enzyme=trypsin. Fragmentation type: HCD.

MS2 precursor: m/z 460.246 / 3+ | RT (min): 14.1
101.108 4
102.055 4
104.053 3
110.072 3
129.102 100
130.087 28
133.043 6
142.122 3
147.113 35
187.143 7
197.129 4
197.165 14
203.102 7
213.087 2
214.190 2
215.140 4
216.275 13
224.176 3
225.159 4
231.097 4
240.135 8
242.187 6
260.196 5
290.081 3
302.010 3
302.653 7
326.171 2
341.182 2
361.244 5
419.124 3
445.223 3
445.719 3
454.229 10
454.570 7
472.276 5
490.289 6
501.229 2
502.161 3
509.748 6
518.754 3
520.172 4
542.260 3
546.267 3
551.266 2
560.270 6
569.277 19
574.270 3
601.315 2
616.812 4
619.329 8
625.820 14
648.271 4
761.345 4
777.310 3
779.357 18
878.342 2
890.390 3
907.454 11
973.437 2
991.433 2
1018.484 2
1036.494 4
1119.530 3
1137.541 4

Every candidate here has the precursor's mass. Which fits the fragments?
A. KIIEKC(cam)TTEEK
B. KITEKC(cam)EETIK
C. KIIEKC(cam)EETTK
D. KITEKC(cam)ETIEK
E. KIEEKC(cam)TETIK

B fits best. b and y ions with a match: 7 for A, 21 for B, 6 for C, 15 for D and 14 for E.

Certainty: 99%
Ion assignments:
147.113: y1
260.196: y2
361.244: y3
490.289: y4
619.329: y5
779.357: y6
907.454: y7
454.229: y7++
1036.494: y8
518.754: y8++
1137.541: y9
569.277: y9++
625.820: y10++
242.187: b2
472.276: b4
445.223: b7++
1018.484: b8
509.748: b8++
1119.530: b9
560.270: b9++
616.812: b10++
129.102: y1-H2O
130.087: y1-NH3
601.315: y5-H2O
761.345: y6-H2O
445.719: y7-NH3++
224.176: b2-H2O
225.159: b2-NH3
501.229: b8-NH3++
551.266: b9-H2O++
101.108: a1
214.190: a2
454.570: parent-NH3+++
187.143: int(IT-CO)
197.129: int(IT-H2O)
203.102: int(TE-CO)
213.087: int(TE-H2O)
215.140: int(IT)
231.097: int(TE)
290.081: int(C(cam)E)
419.124: int(C(cam)EE)
520.172: int(C(cam)EET)
102.055: imm. E
133.043: imm. C(cam)